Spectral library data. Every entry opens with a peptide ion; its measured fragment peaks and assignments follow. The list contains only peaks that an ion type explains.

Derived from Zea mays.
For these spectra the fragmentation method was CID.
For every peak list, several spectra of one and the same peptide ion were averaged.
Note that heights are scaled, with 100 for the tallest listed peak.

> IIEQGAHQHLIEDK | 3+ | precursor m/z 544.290
(702.838, 100) y(12)++
(759.377, 73) y(13)++
(693.828, 69) y(12)-H2O++
(629.802, 38) y(11)-NH3++
(638.316, 38) y(11)++
(504.255, 36) y(4)
(574.292, 31) y(10)++
(629.316, 25) y(11)-H2O++
(391.176, 25) y(3)
(754.398, 22) y(6)
(373.164, 18) y(3)-H2O
(510.256, 18) y(8)++
(882.453, 17) y(7)
(1019.508, 15) y(8)
(1127.580, 13) b(10)
(1147.573, 10) y(10)
Confidence: firm

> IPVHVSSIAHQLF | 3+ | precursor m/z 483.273
(667.850, 100) y(12)++
(902.465, 69) y(8)
(720.392, 46) b(7)
(569.797, 45) y(10)++
(561.280, 41) y(10)-NH3++
(585.318, 38) b(11)++
(521.286, 35) b(10)++
(702.384, 32) b(7)-H2O
(544.281, 30) y(4)
(447.263, 30) b(4)
(334.180, 28) int. PVH
(903.455, 24) y(8) isotope
(728.396, 21) y(6)
(520.281, 20) int. PVHVS
(448.259, 19) b(4) isotope
(615.314, 18) y(5)
(904.513, 17) b(9)
(337.156, 17) int. AHQ
(1001.541, 13) y(9)
(610.815, 11) y(11)-NH3++
(433.255, 10) int. PVHV
Confidence: firm